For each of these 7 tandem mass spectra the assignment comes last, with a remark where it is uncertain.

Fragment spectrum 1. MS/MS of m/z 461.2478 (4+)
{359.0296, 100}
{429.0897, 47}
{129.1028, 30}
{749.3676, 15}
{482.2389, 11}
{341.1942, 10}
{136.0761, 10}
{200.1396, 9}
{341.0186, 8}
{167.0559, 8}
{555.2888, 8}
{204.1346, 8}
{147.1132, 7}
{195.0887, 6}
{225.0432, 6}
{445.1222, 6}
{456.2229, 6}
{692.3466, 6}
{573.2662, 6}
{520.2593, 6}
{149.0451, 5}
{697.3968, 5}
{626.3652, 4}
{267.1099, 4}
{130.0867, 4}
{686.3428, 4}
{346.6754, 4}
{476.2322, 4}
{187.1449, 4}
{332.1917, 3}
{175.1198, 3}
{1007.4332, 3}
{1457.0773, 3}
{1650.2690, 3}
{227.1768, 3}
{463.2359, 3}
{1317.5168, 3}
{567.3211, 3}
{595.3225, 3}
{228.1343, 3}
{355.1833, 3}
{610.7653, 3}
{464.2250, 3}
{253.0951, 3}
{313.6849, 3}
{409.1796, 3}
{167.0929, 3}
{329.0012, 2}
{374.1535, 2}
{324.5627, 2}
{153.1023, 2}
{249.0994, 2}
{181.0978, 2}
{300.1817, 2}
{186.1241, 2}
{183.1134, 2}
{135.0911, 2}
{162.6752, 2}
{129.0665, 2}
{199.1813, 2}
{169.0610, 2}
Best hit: no peptide assigned
Precursor neutral mass: 1840.962 Da

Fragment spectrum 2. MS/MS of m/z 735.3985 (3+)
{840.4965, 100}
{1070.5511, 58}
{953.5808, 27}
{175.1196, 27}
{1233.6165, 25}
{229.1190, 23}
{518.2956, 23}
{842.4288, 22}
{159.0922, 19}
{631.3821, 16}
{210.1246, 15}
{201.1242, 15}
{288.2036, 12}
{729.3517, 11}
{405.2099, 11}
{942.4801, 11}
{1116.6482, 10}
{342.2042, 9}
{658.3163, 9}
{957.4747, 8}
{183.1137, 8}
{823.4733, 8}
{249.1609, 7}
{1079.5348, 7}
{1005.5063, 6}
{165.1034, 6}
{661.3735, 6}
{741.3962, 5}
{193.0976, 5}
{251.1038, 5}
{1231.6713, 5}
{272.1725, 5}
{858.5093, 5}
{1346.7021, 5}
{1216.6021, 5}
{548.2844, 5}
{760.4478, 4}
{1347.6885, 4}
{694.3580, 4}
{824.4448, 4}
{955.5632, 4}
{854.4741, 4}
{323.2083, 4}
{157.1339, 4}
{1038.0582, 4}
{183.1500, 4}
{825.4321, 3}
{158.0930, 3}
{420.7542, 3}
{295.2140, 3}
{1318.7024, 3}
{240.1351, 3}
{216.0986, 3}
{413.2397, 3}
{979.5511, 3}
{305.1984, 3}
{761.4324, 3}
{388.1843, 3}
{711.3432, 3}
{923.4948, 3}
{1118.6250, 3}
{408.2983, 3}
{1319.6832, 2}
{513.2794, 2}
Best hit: unassigned
Precursor neutral mass: 2203.174 Da

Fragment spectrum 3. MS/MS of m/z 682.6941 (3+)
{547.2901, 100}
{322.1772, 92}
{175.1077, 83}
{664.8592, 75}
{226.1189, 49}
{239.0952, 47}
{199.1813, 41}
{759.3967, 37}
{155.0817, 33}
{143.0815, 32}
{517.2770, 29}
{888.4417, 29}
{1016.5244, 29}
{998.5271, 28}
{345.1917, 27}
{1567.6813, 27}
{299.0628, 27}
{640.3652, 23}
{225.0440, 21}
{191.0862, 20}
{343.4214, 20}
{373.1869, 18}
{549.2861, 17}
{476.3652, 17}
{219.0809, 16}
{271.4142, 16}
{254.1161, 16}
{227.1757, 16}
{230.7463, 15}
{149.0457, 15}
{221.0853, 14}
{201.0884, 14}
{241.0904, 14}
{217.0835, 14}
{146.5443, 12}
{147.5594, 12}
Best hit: unidentified
Precursor neutral mass: 2045.060 Da

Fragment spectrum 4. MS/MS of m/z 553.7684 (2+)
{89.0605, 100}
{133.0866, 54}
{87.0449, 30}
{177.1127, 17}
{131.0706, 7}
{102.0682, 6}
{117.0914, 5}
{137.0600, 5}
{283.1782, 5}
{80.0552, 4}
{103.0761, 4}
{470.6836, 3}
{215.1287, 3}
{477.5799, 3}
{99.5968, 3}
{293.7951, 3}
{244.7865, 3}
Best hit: not identified
Precursor neutral mass: 1105.522 Da

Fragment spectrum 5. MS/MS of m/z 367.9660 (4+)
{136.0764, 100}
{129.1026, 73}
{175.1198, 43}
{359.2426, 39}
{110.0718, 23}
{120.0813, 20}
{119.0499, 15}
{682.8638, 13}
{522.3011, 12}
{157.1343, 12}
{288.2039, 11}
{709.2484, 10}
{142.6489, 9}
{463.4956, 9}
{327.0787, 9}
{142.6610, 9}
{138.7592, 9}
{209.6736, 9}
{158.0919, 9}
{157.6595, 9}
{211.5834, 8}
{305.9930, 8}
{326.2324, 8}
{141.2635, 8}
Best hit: unknown
Precursor neutral mass: 1467.835 Da

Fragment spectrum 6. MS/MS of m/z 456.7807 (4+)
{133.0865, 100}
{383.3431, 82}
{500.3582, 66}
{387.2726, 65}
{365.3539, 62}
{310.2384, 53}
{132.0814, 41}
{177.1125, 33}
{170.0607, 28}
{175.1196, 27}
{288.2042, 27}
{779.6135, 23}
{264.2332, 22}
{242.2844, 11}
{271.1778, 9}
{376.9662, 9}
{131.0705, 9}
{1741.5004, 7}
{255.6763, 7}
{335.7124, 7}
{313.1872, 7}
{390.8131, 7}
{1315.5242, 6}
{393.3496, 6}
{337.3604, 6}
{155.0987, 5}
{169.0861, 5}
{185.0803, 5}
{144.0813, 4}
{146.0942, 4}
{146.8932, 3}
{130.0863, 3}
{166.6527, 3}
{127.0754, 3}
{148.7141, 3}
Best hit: unidentified
Precursor neutral mass: 1823.094 Da

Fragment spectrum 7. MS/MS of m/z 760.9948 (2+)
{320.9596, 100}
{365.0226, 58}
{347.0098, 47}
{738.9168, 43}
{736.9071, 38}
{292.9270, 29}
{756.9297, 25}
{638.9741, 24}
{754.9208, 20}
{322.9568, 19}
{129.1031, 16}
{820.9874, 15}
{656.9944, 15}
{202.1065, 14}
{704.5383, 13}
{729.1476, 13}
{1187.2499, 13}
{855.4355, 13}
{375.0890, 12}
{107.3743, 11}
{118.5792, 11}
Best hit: unassigned
Precursor neutral mass: 1519.975 Da

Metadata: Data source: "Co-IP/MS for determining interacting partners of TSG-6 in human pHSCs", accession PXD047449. Sample from Homo sapiens. Sample conditions: material: primary hepatic stellate cells; treatment: vehicle (PBS); time: 1 h; extract: anti-His tag co-immunoprecipitation. Proteins were proteolysed with trypsin. The instrument in this experiment was Orbitrap Fusion; ions were fragmented by HCD.